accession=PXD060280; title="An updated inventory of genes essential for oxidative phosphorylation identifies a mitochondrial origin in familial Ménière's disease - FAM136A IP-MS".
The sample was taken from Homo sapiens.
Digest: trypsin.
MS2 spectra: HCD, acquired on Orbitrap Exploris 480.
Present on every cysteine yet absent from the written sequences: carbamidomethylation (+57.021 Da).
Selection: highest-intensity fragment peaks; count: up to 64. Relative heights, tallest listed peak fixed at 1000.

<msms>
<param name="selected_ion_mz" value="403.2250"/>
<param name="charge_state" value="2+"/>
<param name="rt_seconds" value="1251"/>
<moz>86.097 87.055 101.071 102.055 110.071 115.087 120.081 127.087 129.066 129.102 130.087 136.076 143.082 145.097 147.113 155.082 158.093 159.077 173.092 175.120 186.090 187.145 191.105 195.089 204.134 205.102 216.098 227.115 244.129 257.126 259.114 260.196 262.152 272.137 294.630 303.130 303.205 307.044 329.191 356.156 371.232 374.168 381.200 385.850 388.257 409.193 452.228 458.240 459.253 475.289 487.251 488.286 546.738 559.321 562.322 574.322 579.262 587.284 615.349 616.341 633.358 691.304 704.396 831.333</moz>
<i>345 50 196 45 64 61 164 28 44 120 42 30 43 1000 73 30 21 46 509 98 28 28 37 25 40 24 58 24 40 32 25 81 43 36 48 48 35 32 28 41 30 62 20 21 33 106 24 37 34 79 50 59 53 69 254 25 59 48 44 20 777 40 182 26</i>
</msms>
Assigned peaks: [(86.097, "Imm-L/I"), (101.071, "Imm-Q"), (115.087, "internal AA-28"), (129.102, "y1-18"), (130.087, "y1-17"), (143.082, "internal AA"), (145.097, "a2"), (147.113, "y1"), (155.082, "b2-18"), (159.077, "internal AS"), (173.092, "b2"), (216.098, "internal SQ"), (244.129, "b3"), (260.196, "y2"), (303.130, "internal SSQ"), (371.232, "y3-17"), (374.168, "internal ASSQ"), (388.257, "y3"), (475.289, "y4"), (562.322, "y5"), (615.349, "y6-18"), (633.358, "y6"), (704.396, "y7")]
Proposed peptide: TAASSQLK
Reliability: almost certain
Lower-ranked matches: none found
PTMs: none
Precursor mass error: +1.6 ppm
Matched intensity: 70%
Cleavages seen: 7 of 7
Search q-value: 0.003
Source protein: SRA stem-loop-interacting RNA-binding protein, mitochondrial (SLIRP, Q9GZT3)
Location: 29-36
Taxon: Homo sapiens
Residues whose order the peaks leave open: none